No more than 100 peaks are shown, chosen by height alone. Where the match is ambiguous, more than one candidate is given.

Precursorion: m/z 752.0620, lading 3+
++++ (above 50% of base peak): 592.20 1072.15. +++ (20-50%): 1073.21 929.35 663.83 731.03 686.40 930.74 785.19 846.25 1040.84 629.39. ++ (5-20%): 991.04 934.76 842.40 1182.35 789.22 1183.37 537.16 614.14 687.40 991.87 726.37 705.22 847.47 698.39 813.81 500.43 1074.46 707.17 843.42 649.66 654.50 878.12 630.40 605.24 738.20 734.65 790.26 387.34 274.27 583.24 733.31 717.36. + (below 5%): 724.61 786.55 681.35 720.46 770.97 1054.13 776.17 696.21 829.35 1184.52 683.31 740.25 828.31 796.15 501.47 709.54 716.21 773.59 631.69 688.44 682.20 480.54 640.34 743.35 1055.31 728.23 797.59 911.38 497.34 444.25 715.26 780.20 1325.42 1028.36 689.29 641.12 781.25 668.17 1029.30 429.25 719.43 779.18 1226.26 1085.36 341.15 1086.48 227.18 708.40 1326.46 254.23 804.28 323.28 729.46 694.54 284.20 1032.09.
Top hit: (tmt)-QAAEC(cam)GPEPGVSGVGELIVR (0.99)
Chemical formula: C93[13C]4H161N26[15N]O32S; Precursor error: +0.7 ppm; Intensity explained: 61%; Cleavages seen: 12 of 19; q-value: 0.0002; Source protein: Retinol dehydrogenase 14 (RDH14, Q9HBH5); Protein positions: 93-112; Order not fixed by the main ion series: Q1-A2, A3-C5, P7-E8, G13-V14, G15-L17
Fragment matches:
- 429.25: b2
- 500.43: y4 or b3
- 592.20: y12++
- 614.14: b10++
- 629.39: y5 or b4
- 686.40: y6
- 687.40: y6 isotope
- 705.22: y14++
- 707.17: b12++
- 726.37: b13-H2O++
- 733.31: y15++
- 785.19: y7 or b14++
- 789.22: b5
- 790.26: b5 isotope
- 813.81: y16++ or b15++
- 842.40: y8
- 843.42: y8 isotope
- 846.25: b6
- 878.12: y17++ or b16++
- 911.38: y9-H2O
- 929.35: y9
- 934.76: b17++
- 991.04: b18++
- 1028.36: y10
- 1040.84: b19++
- 1072.15: b8
- 1073.21: b8 isotope
- 1085.36: y11
- 1182.35: y12
- 1183.37: y12 isotope
- 1325.42: b11
- 1326.46: b11 isotope

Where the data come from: Taxonomy: Homo sapiens. Proteins were subjected to digestion with trypsin. Fragmentation: CID; instrument: Orbitrap Fusion. Fragment tolerance: 0.5 m/z.